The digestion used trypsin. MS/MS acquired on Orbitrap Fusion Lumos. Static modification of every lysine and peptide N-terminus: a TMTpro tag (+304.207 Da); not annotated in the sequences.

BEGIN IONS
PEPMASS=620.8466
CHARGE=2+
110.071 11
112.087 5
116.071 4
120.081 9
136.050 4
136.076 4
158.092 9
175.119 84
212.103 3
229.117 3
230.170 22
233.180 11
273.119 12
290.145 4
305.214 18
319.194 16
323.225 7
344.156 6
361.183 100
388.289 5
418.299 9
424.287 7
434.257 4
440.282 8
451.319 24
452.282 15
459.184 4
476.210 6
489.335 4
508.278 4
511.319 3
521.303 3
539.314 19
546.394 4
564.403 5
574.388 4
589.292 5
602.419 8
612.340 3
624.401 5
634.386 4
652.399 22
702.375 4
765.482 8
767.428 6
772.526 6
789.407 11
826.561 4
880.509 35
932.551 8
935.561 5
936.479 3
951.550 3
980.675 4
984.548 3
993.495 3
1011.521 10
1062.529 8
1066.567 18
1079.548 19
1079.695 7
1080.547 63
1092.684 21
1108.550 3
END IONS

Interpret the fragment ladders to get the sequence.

The neutral mass is 1239.679 Da for the 2+ precursor at m/z 620.8466.

y ions: C-terminus first, starting mass water plus a proton (19.018):
y1 175.119: +156.101 = R
y2 290.145: +115.026 = D
y3 361.183: +71.038 = A
y4 476.210: +115.027 = D
y5 589.292: +113.082 = L/I
y6 702.375: +113.083 = L/I
y7 789.407: +87.032 = S
From the end of the y ladder to the whole peptide (MH+): 451.28 = F with the terminal +304.21

b series, N-terminal end first, starting from the mass of a proton (1.007):
b1 452.282: +451.275 = F with the terminal +304.21
b2 539.314: +87.032 = S
b3 652.399: +113.085 = L/I
b4 765.482: +113.083 = L/I
b5 880.509: +115.027 = D
b6 951.550: +71.041 = A
b7 1066.567: +115.017 = D
Spacing between the final b ion and MH+ minus water: 156.11 = R

The peptide assignment is FSILDADR, for which the calculated mass is 1239.678 Da. The mass differences alone cannot distinguish L from I.

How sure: 99%
Peak identities:
361.183 y3
175.119 y1
880.509 b5
652.399 b3
539.314 b2
305.214 intact tag
1066.567 b7
452.282 b1
273.119 y2-NH3
789.407 y7
158.092 y1-NH3
120.081 imm F
765.482 b4
424.287 a1
344.156 y3-NH3
476.210 y4
589.292 y5
624.401 a3
112.087 imm R-NH3
634.386 b3-H2O
459.184 y4-NH3
290.145 y2
702.375 y6
511.319 a2
951.550 b6
229.117 int. LD
521.303 b2-H2O